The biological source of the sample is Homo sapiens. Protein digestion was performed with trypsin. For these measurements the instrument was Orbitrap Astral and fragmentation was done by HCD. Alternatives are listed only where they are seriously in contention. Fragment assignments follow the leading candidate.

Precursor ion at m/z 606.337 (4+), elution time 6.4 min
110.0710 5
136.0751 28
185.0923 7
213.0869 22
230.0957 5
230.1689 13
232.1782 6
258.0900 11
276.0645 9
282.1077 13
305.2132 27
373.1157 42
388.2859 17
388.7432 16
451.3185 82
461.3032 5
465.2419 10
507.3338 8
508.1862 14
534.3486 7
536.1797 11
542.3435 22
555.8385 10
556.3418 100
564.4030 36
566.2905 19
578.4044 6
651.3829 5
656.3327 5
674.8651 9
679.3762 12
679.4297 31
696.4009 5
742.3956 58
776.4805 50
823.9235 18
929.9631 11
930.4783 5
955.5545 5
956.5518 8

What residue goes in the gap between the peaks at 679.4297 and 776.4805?
The gap equals 97.0508 and corresponds to proline (P), which has a residue mass of 97.0528.

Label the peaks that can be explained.
451.32 = y1, 564.40 = y2, 679.43 = y3, 776.48 = y4, 388.74 = y4^2+, 656.33 = y8^2+, 465.24 = b1, 566.29 = b2, 679.38 = b3, 556.34 = b4^2+, 742.40 = b7^2+, 823.92 = b8^2+, 929.96 = b10^2+, 651.38 = a3, 185.09 = int(PD-28), 213.09 = int(PD), 230.10 = int(PC[+57.0215]-28), 258.09 = int(PC[+57.0215]), 276.06 = int(C[+57.0215]D), 373.12 = int(PC[+57.0215]D), 536.18 = int(PC[+57.0215]DY), 136.08 = Y immonium, 305.21 = whole tag

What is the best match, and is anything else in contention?
[+304.2071]-C[+57.0215]TLK[+304.2071]PC[+57.0215]DYPDIK[+304.2071]
Confidence: very high

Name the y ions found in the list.
y1, y2, y3, y4 and y8.

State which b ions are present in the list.
b1, b2, b3, b4, b7, b8 and b10.

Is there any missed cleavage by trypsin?
Count: 0.

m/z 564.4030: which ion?
The ion y2 gives the peak at m/z 564.4030; it corresponds to the last 2 residues (IK), charge 1+.